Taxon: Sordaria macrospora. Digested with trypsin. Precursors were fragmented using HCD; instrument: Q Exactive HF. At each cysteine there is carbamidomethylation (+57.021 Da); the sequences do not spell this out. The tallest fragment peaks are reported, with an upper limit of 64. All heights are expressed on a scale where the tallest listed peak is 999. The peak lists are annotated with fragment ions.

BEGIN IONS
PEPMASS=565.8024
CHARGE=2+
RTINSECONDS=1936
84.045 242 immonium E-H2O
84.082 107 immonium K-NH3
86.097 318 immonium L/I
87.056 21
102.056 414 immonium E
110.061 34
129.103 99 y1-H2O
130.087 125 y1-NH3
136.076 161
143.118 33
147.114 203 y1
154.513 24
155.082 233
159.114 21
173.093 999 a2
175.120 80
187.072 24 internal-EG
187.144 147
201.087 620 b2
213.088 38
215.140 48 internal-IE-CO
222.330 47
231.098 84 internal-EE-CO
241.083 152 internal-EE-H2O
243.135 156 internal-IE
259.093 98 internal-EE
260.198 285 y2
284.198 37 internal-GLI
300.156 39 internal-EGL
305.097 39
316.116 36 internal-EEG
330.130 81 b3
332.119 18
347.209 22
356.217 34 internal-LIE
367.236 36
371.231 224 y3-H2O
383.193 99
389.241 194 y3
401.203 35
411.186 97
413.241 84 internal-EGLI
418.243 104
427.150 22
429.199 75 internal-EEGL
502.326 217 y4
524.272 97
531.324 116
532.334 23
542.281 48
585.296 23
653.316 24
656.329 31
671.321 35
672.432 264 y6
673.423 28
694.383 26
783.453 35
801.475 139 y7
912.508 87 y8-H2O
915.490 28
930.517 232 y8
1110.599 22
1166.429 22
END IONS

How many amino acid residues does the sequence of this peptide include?
Residue count: 10.

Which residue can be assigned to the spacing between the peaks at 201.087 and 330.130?
For a gap of 129.043, the match is glutamate (E), with residue mass 129.043.

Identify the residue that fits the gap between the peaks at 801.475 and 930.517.
The gap comes to 129.042. The residue that fits is glutamate (E), residue mass 129.043.

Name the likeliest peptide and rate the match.
AEEEGLIEIK (99%)

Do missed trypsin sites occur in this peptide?
None present.

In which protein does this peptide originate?
Transcription elongation factor Spt6 (SMACR_06525, A0A8S8ZCZ9), residues 606 to 615.

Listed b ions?
b2 and b3.

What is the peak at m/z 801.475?
The peak at m/z 801.475 belongs to y7, i.e. the last 7 residues (EGLIEIK), charge 1+.